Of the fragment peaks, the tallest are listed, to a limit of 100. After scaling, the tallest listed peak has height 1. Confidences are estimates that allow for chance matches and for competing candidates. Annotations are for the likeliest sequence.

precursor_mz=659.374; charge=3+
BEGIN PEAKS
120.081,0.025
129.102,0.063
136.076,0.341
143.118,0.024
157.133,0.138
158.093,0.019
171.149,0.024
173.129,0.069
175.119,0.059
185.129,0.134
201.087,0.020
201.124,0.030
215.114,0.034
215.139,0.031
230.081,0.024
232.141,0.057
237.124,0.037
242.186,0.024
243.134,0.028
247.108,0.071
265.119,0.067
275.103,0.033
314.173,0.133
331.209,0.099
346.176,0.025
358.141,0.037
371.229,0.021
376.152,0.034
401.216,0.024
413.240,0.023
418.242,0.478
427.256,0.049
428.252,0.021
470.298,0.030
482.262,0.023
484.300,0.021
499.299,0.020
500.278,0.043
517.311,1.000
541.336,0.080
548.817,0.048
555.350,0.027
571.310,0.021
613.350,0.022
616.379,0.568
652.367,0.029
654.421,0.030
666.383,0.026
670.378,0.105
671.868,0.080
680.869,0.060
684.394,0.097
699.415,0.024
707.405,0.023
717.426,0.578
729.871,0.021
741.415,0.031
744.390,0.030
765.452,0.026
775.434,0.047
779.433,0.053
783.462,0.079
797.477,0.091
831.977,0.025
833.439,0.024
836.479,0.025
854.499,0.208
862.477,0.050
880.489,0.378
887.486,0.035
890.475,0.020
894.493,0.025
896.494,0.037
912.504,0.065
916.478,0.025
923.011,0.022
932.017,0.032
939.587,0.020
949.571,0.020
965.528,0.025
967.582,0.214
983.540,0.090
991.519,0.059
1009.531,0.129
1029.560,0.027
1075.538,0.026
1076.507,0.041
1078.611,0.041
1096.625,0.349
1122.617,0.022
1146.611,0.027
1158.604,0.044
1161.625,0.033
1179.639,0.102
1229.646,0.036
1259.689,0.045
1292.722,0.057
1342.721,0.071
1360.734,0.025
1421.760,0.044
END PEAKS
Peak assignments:
y1+ 175.119
y2+ 232.141
y3+ 331.209
y4+ 418.242
y5+ 517.311
y6+ 616.379
y7+ 717.426
y8+ 880.489
y9+ 1009.531
y10+ 1122.617
y11+ 1179.639
y12+ 1292.722
y13+ 1421.760
y14++ 775.434
y15++ 831.977
y16++ 896.494
y17++ 932.017
b2+ 185.129
b3+ 314.173
b4+ 427.256
b5+ 555.350
b6+ 684.394
b7+ 797.477
b8+ 854.499
b9+ 967.582
b9++ 484.300
b10+ 1096.625
b10++ 548.817
b11+ 1259.689
b12+ 1360.734
b12++ 680.869
y1-NH3+ 158.093
y2-NH3+ 215.114
y4-NH3+ 401.216
y5-H2O+ 499.299
y5-NH3+ 500.278
y7-H2O+ 699.415
y8-H2O+ 862.477
y9-H2O+ 991.519
y11-H2O+ 1161.625
y16-H2O++ 887.486
y17-H2O++ 923.011
b6-H2O+ 666.383
b9-H2O+ 949.571
b10-H2O+ 1078.611
b12-H2O+ 1342.721
b12-H2O++ 671.868
a2+ 157.133
a9+ 939.587
internal-TV-CO 173.129
internal-AE 201.087
internal-TV 201.124
internal-EL-CO 215.139
internal-YT-CO 237.124
internal-LK 242.186
internal-EL 243.134
internal-YT-H2O 247.108
internal-YT 265.119
internal-ELK 371.229
internal-ELGL 413.240
internal-KELG 428.252
imm Y 136.076
What it could be: {"IAELKELGLEYTVVSVGR": "99%"}
PTMs: none; Calculated monoisotopic mass: 1975.0990 Da; Matched intensity: 83%; Cleavages seen: 17 of 17; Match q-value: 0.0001; Neutral mass: 1975.100 Da; Order taken from the database: none

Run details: organism=Lathyrus oleraceus. Experimental condition: material: chloroplast membrane fraction; extract: sucrose gradient membrane fraction, in-gel tryptic digest. The proteins were cleaved with trypsin. Acquisition instrument: Orbitrap Eclipse.